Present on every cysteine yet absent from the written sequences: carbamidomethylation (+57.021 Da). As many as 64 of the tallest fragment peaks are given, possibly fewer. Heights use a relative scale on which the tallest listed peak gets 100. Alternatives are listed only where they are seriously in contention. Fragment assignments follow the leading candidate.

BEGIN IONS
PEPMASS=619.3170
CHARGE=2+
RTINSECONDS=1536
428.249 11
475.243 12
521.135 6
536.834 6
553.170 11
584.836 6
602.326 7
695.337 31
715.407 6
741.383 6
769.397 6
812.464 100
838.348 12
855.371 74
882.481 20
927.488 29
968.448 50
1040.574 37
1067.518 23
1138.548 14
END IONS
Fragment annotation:
475.243: y5
695.337: y7 +GY
855.371: y8 +C
968.448: y9 +I
1067.518: y10 +V
1138.548: y11 +A
838.348: y8-NH3
Potential peptides:
#1 VAVICGYGDVGK, probability 0.99
Mods: only the fixed ones; Molecular formula: C54H88N14O17S; Calculated monoisotopic mass: 1236.6173 Da; Matched intensity: 46%; Cleavages seen: 6 of 11; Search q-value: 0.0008; Observed mass: 1236.619 Da; Order taken from the database: G6-Y7, G8-K12

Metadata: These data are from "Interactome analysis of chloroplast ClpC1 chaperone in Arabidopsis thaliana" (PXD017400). The sample was sourced from Arabidopsis thaliana. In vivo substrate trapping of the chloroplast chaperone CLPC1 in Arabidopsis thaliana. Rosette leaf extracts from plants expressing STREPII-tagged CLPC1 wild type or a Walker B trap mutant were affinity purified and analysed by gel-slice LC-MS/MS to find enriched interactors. Sample conditions: material: rosette leaf, StrepTactin affinity eluate. Protein digestion was performed with trypsin. Instrument for these spectra: Q Exactive.